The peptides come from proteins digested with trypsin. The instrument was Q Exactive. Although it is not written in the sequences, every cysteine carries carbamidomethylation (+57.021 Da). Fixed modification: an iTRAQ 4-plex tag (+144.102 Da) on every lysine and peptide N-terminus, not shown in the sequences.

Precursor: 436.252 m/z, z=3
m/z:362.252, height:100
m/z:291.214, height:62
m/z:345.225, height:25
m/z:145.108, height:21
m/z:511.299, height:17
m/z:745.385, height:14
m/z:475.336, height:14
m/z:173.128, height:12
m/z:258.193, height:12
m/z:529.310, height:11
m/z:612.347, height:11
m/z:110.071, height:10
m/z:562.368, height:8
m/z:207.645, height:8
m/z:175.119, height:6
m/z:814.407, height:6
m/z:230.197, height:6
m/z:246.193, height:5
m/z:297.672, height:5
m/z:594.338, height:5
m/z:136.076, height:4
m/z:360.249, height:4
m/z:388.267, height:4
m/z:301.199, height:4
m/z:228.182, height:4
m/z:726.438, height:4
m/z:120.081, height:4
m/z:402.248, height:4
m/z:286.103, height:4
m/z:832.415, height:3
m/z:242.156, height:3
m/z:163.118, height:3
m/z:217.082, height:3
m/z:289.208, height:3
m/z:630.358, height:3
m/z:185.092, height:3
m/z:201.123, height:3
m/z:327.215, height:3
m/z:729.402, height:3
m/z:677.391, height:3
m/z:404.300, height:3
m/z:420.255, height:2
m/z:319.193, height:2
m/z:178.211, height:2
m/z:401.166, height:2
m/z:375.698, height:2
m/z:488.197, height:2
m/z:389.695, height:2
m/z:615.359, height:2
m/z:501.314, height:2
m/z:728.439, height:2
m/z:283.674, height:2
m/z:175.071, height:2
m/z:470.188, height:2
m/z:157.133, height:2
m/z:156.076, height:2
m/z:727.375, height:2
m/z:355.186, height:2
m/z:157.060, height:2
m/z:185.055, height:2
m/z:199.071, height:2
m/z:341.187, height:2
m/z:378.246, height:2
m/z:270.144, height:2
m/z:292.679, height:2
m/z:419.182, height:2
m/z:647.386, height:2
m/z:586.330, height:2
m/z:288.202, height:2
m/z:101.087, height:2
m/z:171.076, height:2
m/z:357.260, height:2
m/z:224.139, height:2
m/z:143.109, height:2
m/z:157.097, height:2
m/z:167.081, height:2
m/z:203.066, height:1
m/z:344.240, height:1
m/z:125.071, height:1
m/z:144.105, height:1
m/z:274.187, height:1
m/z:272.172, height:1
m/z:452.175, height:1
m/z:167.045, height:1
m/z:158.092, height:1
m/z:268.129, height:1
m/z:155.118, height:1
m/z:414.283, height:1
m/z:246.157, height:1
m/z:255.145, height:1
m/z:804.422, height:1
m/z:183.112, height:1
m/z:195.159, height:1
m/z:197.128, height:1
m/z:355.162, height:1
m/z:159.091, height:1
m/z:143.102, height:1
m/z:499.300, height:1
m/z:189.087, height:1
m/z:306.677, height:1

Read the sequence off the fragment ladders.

Given a precursor m/z of 436.252 and a charge of 3+, the neutral mass equals 1305.734 Da.

The y series goes from the C-terminus, and its starting value is water plus a proton (19.018):
y1 291.214: +272.196 = K(+144.10)
y2 362.252: +71.038 = A
y3 475.336: +113.084 = L/I
y4 562.368: +87.032 = S
y5 677.391: +115.023 = D
Between the last y ion and the whole peptide (MH+): 629.35 = residues not identified by this step

The b ladder begins at 1.007 (a proton) and is read from the N-terminus:
b1 258.193: +257.186 = L/I with the terminal +144.10
b2 345.225: +87.032 = S
b4 529.310: +184.085 = maybe P + S; order not shown
b5 630.358: +101.048 = T
b6 745.385: +115.027 = D
b7 832.415: +87.030 = S
Beyond the last b ion, up to the whole peptide (MH+, less water): 456.32 = residues not identified by this step

Result: LS[184.085]TDSLAK, incomplete where a mass is shown. Read L as L or I.

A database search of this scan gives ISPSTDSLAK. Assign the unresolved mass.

- PS: calculated 184.085, observed 184.085
Whole peptide: calculated 1305.738 Da, measured 1305.734.

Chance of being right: 0.99
Identified fragments:
291.214  y1
362.252  y2
475.336  y3
562.368  y4
677.391  y5
258.193  b1
345.225  b2
529.310  b4
630.358  b5
745.385  b6
832.415  b7
274.187  y1-NH3
344.240  y2-H2O
327.215  b2-H2O
511.299  b4-H2O
612.347  b5-H2O
727.375  b6-H2O
814.407  b7-H2O
230.197  a1
414.283  a3
501.314  a4
804.422  a7
157.097  SP-CO internal
167.081  SP-H2O internal
171.076  ST-H2O internal
173.128  SL-CO internal
175.071  DS-CO internal
183.112  SL-H2O internal
185.055  DS-H2O internal
185.092  SP internal
189.087  ST internal
199.071  TD-H2O internal
201.123  SL internal
203.066  DS internal
217.082  TD internal
401.166  PSTD internal
488.197  PSTDS internal
145.108  tag ion